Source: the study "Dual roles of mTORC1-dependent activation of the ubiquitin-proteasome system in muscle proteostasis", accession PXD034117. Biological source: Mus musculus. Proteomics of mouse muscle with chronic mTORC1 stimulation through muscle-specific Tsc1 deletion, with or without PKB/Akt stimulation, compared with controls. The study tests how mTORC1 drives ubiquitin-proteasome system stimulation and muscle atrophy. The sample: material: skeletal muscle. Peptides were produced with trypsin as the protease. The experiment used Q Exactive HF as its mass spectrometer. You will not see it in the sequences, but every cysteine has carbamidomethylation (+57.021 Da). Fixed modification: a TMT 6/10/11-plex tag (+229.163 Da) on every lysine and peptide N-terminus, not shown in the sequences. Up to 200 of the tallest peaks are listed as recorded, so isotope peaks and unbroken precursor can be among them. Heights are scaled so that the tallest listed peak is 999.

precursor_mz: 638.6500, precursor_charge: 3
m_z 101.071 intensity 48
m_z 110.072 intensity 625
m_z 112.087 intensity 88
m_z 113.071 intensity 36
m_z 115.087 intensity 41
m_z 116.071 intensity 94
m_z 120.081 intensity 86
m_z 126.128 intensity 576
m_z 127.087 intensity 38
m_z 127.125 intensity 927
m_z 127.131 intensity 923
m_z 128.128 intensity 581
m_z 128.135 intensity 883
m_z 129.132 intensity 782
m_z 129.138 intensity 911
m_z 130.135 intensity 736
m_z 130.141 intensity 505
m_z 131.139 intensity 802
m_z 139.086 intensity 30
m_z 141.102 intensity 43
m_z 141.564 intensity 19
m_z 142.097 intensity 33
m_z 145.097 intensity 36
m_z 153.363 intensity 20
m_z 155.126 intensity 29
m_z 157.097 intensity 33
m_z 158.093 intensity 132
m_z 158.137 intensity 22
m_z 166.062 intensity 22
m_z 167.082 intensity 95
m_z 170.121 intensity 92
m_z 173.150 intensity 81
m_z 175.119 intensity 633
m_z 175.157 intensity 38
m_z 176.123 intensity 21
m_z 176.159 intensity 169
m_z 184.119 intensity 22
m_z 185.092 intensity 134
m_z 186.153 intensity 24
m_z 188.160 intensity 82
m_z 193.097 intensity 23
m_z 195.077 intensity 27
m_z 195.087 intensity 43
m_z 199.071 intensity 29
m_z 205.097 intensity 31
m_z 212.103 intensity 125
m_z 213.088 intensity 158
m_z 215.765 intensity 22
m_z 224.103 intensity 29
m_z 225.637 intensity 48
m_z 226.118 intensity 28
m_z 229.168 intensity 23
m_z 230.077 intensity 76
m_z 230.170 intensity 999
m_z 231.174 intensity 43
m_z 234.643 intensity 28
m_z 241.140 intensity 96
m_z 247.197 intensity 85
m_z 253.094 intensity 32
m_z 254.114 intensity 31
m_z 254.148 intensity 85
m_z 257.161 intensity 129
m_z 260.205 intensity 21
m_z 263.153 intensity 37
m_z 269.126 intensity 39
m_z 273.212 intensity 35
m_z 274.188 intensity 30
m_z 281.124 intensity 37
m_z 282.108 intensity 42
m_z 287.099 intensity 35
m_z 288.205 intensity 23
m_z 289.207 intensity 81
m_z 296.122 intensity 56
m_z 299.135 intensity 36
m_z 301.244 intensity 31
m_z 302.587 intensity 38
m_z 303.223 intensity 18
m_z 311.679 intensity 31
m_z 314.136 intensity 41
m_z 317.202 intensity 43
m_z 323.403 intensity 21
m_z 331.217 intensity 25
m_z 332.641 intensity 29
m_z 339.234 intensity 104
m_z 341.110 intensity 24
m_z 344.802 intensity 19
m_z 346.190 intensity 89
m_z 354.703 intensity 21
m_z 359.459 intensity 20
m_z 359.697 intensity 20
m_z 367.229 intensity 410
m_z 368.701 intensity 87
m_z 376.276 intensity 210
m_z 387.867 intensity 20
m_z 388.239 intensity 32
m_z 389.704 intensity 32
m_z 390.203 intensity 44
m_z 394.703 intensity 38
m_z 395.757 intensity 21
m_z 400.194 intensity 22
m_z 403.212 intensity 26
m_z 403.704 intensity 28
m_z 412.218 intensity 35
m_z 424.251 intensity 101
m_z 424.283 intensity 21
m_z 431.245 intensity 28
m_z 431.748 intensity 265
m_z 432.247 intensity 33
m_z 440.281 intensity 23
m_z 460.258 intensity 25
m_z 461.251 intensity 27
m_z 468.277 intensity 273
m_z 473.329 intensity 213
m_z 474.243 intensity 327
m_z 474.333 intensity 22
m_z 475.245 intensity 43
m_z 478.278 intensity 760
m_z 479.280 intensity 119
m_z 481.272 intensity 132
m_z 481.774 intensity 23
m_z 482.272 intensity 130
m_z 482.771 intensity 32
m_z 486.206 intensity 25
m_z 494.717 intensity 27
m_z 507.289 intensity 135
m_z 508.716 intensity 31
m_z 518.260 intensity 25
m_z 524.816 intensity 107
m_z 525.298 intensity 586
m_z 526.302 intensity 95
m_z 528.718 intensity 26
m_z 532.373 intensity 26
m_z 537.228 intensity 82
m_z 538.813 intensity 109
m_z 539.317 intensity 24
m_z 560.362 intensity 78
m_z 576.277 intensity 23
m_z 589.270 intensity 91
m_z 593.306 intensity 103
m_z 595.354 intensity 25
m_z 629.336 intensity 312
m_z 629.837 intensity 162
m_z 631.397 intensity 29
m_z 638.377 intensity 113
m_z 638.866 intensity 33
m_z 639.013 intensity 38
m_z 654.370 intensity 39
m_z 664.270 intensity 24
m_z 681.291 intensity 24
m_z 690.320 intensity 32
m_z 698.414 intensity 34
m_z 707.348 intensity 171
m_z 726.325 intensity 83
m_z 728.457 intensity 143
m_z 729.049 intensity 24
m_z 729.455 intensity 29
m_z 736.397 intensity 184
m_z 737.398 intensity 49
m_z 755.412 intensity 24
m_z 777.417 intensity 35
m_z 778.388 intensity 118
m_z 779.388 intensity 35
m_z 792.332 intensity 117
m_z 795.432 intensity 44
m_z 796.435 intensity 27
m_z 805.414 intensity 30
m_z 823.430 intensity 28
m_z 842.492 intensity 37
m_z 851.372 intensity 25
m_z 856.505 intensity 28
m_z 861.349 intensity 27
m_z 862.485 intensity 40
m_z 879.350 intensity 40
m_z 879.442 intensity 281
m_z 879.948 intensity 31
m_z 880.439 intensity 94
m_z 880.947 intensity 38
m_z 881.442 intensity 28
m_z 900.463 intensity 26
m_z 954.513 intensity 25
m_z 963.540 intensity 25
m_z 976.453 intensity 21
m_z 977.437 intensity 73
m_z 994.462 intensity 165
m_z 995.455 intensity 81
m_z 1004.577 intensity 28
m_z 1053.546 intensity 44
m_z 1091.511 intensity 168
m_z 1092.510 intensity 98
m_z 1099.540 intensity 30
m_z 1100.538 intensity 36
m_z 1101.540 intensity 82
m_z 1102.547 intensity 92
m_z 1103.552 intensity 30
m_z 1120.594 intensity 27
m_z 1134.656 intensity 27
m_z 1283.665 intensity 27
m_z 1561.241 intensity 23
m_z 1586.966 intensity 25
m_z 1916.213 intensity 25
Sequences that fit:
* HTGPNSPDTANDGFVR (99%)
Mods: only the fixed ones
Precursor error: +2.7 ppm
Bond coverage: 14 of 15
Order not shown by the fragments: G13-F14
Peak identities:
- immonium H, 110.072
- immonium R-17, 112.087
- immonium F, 120.081
- reporter, 126.128
- reporter, 127.125
- reporter, 127.131
- reporter, 128.128
- reporter, 128.135
- reporter, 129.132
- reporter, 129.138
- reporter, 130.135
- reporter, 130.141
- reporter, 131.139
- int. SP-28, 157.097
- y1-17, 158.093
- int. SP-18, 167.082
- y1, 175.119
- y1 M+1, 176.123
- b1^2, 184.119
- int. SP, 185.092
- int. GF, 205.097
- int. PN, 212.103
- int. PD, 213.088
- b2-18^2, 225.637
- int. ND, 230.077
- cleaved tag, 230.170
- cleaved tag M+1, 231.174
- b2^2, 234.643
- b3-18^2, 254.148
- y2-17, 257.161
- b3^2, 263.153
- int. GPN, 269.126
- y2, 274.188
- int. PNS-18, 281.124
- int. NDG, 287.099
- int. PDT-18, 296.122
- int. PNS, 299.135
- b4^2, 311.679
- int. PDT, 314.136
- a1, 339.234
- b5-18^2, 359.697
- b1, 367.229
- b5^2, 368.701
- b6-18^2, 403.212
- b6-17^2, 403.704
- b6^2, 412.218
- a2, 440.281
- y4-17, 461.251
- b2, 468.277
- y4, 478.278
- y4 M+1, 479.280
- b3-18, 507.289
- b8^2, 518.260
- b3, 525.298
- b3 M+1, 526.302
- y5-17, 576.277
- y5, 593.306
- y6-17, 690.320
- y6, 707.348
- b5, 736.397
- b5 M+1, 737.398
- y7, 778.388
- y7 M+1, 779.388
- a6, 795.432
- a6 M+1, 796.435
- b6-18, 805.414
- b6, 823.430
- y8, 879.442
- y8 M+1, 880.439
- y8 M+2, 881.442
- y9-18, 976.453
- y9-17, 977.437
- y9, 994.462
- y10, 1091.511
- y10 M+1, 1092.510
Likely interfering peptide: CNCQSHGIPASPK (3+, m/z 638.66): y1 376.276, y2 473.329, y3 560.362, y4 631.397, b3 664.270, y5 728.457, b4 792.332